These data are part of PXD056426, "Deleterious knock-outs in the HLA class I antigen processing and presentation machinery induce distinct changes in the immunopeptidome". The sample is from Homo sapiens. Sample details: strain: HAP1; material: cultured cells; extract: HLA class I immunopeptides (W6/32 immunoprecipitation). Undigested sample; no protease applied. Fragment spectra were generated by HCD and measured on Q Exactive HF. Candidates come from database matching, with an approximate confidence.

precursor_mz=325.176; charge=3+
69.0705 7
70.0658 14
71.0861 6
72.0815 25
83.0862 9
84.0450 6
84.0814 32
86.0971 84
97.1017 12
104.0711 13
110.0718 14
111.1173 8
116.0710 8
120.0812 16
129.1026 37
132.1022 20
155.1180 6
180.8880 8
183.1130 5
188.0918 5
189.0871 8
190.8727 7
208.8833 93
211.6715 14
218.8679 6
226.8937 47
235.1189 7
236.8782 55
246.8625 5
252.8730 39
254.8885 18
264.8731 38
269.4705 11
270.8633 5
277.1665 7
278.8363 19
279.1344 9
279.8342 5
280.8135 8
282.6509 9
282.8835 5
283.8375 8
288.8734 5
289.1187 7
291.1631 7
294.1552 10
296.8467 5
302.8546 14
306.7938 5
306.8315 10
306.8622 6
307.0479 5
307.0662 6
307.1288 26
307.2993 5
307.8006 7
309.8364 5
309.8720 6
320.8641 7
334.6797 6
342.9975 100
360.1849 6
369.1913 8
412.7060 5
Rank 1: KAFPHSSSL
Confidence: good, 90%
Could also be: n/a
Intensity explained: 22%
Bonds covered: 3 of 8
Source protein: Zinc finger protein 440 (ZNF440, Q8IYI8)
Position in protein: 375-383
Protein's organism: Homo sapiens
Order not shown by the fragments: K1-H5
Assignments:
* 132.1022 = y1
* 291.1631 = b5++
* 334.6797 = b6++
* 183.1130 = b2-NH3
* 282.6509 = b5-NH3++
* 369.1913 = b7-H2O++
* 412.7060 = b8-H2O++
* 70.0658 = P immonium
* 84.0814 = K-NH3 immonium
* 86.0971 = L/I immonium
* 110.0718 = H immonium
* 120.0812 = F immonium